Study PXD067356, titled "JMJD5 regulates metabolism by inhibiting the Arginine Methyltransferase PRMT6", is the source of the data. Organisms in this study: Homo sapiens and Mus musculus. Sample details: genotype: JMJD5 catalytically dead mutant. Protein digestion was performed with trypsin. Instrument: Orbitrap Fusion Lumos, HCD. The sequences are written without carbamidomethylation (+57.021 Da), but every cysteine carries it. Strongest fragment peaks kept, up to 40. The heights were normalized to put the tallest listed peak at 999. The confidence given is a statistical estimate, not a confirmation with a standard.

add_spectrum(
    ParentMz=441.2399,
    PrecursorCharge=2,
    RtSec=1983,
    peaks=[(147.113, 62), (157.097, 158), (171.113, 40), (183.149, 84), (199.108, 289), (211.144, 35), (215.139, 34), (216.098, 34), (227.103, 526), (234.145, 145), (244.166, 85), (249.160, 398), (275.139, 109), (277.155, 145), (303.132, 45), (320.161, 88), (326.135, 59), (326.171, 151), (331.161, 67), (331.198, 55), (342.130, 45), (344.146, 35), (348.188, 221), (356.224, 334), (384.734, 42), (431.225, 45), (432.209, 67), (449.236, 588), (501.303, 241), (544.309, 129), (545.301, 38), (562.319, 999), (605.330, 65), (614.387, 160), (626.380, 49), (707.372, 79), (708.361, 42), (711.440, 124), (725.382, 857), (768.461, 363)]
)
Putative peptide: (carb)-LYLTNSK - 0.85
Modifications: carbamylation on the N-terminus
Molecular formula: C39H64N10O13
Theoretical neutral mass: 880.4654 Da
Mass error: -0.2 ppm
Bond coverage: 6 of 6
Neutral mass: 880.465 Da
Stretches of unproven order: none
Peak identities: 147.11 -> y(1); 234.15 -> y(2); 348.19 -> y(3); 449.24 -> y(4); 562.32 -> y(5); 725.38 -> y(6); 157.10 -> b(1); 320.16 -> b(2); 331.16 -> y(3)-17; 431.23 -> y(4)-18; 432.21 -> y(4)-17; 544.31 -> y(5)-18; 707.37 -> y(6)-18; 708.36 -> y(6)-17; 215.14 -> int(LT); 216.10 -> int(TN); 249.16 -> int(YL-28); 277.16 -> int(YL); 303.13 -> int(TNS)